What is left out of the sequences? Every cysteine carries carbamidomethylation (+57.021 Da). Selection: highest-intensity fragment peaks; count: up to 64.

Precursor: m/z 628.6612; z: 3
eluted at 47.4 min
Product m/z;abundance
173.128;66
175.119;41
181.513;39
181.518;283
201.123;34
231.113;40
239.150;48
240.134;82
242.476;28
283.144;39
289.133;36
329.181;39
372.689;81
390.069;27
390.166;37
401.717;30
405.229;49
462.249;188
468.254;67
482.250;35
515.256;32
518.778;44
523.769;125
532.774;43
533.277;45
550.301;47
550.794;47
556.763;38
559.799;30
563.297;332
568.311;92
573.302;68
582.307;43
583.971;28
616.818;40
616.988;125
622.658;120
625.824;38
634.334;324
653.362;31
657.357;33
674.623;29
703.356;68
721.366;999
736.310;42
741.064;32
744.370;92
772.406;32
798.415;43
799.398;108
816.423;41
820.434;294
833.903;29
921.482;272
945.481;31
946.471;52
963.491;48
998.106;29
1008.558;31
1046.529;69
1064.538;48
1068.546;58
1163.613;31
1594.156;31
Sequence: QKIGPEYFTVSATGVMR, probability 99%
Calculated mass: 1882.9611 Da
Explained intensity: 73%
Cleavages seen: 10 of 16
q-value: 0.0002
Organism: Chlamydomonas reinhardtii
Observed mass: 1882.962 Da
Peak annotations: 173.128: internal TV-CO, 175.119: y1, 201.123: internal TV, 239.150: b2-H2O, 240.134: b2-NH3, 289.133: y2-NH3, 329.181: internal ATGV, 390.166: internal PEY, 401.717: y8-H2O²⁺, 405.229: y3, 462.249: y4, 482.250: b8²⁺, 523.769: b9-H2O²⁺, 532.774: b9²⁺, 533.277: b9²⁺ M+1, 563.297: y5, 573.302: b10-H2O²⁺, 582.307: b10²⁺, 616.818: b11-H2O²⁺, 622.658: parent-H2O³⁺, 625.824: b11²⁺, 634.334: y6, 653.362: b6, 703.356: y7-H2O, 721.366: y7, 798.415: b7-H2O, 799.398: b7-NH3, 816.423: b7, 820.434: y8, 921.482: y9, 945.481: b8-H2O, 946.471: b8-NH3, 963.491: b8, 1046.529: b9-H2O, 1064.538: b9, 1068.546: y10, 1163.613: b10

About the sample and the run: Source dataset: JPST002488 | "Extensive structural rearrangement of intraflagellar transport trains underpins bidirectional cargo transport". The sample was obtained from Chlamydomonas reinhardtii. Deciliated cilia cross-linked in situ with 1 mM DSSO, acetone precipitated, reduced, alkylated, digested with trypsin/LysC, C18 desalted, fractionated by Superdex 30 size exclusion chromatography; Orbitrap Eclipse LC-MS with FAIMS at several compensation voltages. The sample: strain: CC-4422 (dhc1b-3, mt+); genotype: dhc1b-3 temperature-sensitive dynein-2 heavy chain mutant; material: cilia; treatment: 34 °C for 10 hours, in situ DSSO cross-linking; medium: Tris-acetate-phosphate (TAP); extract: DSSO cross-linked peptides, size exclusion chromatography fraction; fraction: SEC C4. The peptides come from proteins digested with trypsin. Note that the instrument was Orbitrap Eclipse.